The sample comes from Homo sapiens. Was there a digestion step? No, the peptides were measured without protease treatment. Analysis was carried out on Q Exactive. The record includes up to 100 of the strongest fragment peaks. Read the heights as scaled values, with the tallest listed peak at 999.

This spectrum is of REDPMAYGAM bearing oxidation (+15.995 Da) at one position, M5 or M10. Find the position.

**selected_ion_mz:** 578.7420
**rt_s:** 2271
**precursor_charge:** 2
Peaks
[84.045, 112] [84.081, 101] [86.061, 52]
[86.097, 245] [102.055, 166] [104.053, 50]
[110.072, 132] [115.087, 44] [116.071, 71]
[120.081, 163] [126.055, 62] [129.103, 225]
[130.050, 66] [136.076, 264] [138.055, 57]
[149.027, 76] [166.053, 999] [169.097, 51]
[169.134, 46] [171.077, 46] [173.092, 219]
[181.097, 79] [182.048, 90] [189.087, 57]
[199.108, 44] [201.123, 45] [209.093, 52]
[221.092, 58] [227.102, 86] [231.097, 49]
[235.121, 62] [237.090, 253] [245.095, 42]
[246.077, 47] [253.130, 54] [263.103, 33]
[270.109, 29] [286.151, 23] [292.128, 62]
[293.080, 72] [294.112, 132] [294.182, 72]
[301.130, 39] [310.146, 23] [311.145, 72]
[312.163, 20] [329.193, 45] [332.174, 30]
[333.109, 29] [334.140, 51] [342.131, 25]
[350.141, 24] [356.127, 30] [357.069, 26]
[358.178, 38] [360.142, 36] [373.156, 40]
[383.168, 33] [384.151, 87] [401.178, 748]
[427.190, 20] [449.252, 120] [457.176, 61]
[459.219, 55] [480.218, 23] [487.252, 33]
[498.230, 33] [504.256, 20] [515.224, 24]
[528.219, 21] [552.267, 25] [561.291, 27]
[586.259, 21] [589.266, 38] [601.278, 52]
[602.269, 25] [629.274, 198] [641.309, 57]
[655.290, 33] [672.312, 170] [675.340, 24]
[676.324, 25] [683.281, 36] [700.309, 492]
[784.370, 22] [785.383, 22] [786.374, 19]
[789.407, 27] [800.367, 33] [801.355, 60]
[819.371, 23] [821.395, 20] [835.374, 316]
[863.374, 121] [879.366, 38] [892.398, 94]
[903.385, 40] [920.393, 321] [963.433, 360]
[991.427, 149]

Modification at M10 explains y(1) at 166.053, b(6) at 700.309 and b(8) at 920.393; modification at M5 does not. The modification is assigned to M10: REDPMAYGAM[+15.9949].

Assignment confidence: secure
Peak annotations:
ion	m/z
y(1)	166.053
b(3)	401.178
b(6)	700.309
a(9)	963.433
b(8)	920.393
a(7)	835.374
Imm-Y	136.076
y(2)	237.090
y(2)-CH4SO	173.092
b(5)	629.274
a(6)	672.312
Imm-E	102.055
b(9)	991.427
y(3)	294.112
b(7)	863.374
Imm-E-H2O	84.045
a(8)	892.398
b(3)-NH3	384.151
int. AYG	292.128
y(4)	457.176
int. YG	221.092
a(5)	601.278
Imm-M	104.053
b(6)-NH3	683.281
b(3)-H2O	383.168
b(4)	498.230
int. EDP	342.131
b(2)	286.151
b(4)-H2O	480.218